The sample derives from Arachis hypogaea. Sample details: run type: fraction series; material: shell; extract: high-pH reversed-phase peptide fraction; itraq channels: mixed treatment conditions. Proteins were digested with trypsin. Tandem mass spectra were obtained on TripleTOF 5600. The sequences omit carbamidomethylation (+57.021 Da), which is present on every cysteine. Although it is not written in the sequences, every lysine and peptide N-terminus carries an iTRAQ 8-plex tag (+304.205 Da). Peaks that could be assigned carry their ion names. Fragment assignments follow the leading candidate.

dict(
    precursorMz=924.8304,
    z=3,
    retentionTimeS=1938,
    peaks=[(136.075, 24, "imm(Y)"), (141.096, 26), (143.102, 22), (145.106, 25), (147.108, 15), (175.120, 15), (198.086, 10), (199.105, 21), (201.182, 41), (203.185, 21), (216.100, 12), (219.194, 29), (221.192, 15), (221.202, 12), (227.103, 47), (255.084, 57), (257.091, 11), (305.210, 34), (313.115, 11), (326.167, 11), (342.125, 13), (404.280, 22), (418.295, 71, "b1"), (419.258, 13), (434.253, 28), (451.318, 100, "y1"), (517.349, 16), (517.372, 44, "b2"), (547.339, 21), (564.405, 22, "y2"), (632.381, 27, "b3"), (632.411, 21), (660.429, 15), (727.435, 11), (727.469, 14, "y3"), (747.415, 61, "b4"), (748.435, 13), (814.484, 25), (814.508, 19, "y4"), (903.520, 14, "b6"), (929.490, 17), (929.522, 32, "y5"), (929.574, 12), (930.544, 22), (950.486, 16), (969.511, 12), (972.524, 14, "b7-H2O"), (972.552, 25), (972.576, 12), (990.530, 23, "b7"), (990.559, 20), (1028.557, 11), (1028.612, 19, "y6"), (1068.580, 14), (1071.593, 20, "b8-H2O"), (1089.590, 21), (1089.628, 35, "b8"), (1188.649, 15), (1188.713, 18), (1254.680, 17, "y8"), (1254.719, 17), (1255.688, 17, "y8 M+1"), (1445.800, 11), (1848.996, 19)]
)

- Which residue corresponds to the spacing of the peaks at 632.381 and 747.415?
  Subtraction gives 115.034, which matches the residue mass of aspartate (D) (115.027).

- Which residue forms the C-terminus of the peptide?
  K, lysine.

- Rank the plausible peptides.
  LVN[Deamidated]DVGSVVNTDPEVN[Deamidated]SYLK
Confidence: 95%

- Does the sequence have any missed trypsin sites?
  None were missed.

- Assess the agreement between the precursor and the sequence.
  Theory gives m/z 924.8303; the error is then +0.1 ppm.

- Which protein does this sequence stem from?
  Alpha-1,4 glucan phosphorylase (Ahy_B01g051884, A0A445AN05), residues 638 to 657; the same sequence is also encoded elsewhere (other genes: 1).

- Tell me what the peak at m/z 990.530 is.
  The ion at m/z 990.530 is b7, corresponding to the first 7 residues (LVNDVGS), charge 1+.